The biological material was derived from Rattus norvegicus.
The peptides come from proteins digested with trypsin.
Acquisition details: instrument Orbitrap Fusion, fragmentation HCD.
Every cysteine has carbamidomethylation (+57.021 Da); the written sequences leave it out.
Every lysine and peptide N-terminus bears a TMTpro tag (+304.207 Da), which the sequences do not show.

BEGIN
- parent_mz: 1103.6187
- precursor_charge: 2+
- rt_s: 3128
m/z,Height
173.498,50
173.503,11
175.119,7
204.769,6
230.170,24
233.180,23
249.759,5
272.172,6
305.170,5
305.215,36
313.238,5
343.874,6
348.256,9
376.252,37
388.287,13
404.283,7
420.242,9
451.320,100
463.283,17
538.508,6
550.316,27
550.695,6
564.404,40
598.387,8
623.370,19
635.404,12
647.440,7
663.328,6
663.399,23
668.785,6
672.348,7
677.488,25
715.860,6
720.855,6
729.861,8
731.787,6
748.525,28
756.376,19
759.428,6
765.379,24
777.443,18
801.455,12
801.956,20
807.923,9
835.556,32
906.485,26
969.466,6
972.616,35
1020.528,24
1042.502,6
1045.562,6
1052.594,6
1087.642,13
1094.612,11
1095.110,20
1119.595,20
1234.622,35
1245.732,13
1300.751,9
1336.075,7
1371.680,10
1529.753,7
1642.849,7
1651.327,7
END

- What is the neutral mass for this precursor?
  First m/z − 1.00728, then × 2: 2205.223 Da.

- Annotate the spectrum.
  305.215 is cleaved tag, 348.256 is a1, 376.252 is b1, 451.320 is y1, 463.283 is b2, 550.316 is b3, 564.404 is y2, 635.404 is a4, 663.399 is b4, 677.488 is y3, 720.855 is b11-18^2+, 729.861 is b11^2+, 748.525 is y4, 756.376 is b12-18^2+, 759.428 is b5-18, 765.379 is b12^2+, 777.443 is b5, 835.556 is y5, 906.485 is b6, 972.616 is y6, 1020.528 is b7, 1087.642 is y7, 1094.612 is p-18^2+, 1095.110 is p-17^2+, 1119.595 is b8, 1234.622 is b9, 1300.751 is y9, 1371.680 is b10, 1529.753 is b12, 1642.849 is b13

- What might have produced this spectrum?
  ASSLNENVDHSALLK
Confidence in the match: very strong
Competing matches: none found

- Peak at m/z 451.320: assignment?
  The peak at m/z 451.320 belongs to y1, i.e. the last residue (K), charge 1+.

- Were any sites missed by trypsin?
  None present.

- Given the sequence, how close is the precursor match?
  From the calculated m/z, 1103.6198, an error of -1.0 ppm follows.

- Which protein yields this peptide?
  Neurabin-2 (Ppp1r9b, O35274), residues 98 to 112; it is shared, with other genes numbering 1.